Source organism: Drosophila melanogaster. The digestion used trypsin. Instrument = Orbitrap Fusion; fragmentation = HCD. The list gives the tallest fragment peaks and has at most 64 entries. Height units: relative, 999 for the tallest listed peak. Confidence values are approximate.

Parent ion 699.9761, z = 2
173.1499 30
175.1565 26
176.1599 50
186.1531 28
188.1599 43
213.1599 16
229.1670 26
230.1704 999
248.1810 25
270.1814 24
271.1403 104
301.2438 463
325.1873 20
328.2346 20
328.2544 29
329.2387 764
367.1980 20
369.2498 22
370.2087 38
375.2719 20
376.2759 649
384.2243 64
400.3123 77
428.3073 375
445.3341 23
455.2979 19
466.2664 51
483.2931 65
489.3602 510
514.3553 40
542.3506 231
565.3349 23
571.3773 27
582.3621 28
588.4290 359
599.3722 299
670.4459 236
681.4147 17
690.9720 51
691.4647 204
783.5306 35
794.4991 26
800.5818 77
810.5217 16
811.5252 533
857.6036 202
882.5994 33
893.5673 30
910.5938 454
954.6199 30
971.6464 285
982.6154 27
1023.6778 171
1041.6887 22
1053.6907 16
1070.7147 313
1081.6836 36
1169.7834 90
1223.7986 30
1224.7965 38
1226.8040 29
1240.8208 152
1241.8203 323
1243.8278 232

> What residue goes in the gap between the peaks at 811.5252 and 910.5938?
Between the peaks lies a gap of 99.0686, matching valine (V), for which the residue mass is 99.0684.

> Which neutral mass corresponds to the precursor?
(m/z − 1.00728) × 2 = 1397.938 Da.

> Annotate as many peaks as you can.
int(VL) 213.1599 | intact tag 230.1704 | int(GVL) 270.1814 | int(VNG) 271.1403 | a1 301.2438 | b1 329.2387 | int(GVLV) 369.2498 | int(VNGV) 370.2087 | y1 376.2759 | int(NGVL) 384.2243 | a2 400.3123 | b2 428.3073 | y2 489.3602 | a3 514.3553 | b3 542.3506 | a4 571.3773 | y3 588.4290 | b4 599.3722 | b5-NH3 681.4147 | precursor-H2O(2+) 690.9720 | precursor-NH3(2+) 691.4647 | a6 783.5306 | b6-NH3 794.4991 | y5 800.5818 | b6 811.5252 | y6 857.6036 | a7 882.5994 | b7-NH3 893.5673 | b7 910.5938 | y7-NH3 954.6199 | y7 971.6464 | b8 1023.6778 | y8-NH3 1053.6907 | y8 1070.7147

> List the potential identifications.
(+229.16)-VVNGVLVIK(+229.16) [0.99]

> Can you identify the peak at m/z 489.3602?
At m/z 489.3602: y2, corresponding to the last 2 residues (IK), charge 1+.

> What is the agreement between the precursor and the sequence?
+0.1 ppm, based on a calculated m/z of 699.9761.

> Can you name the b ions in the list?
b1, b2, b3, b4, b6, b7 and b8.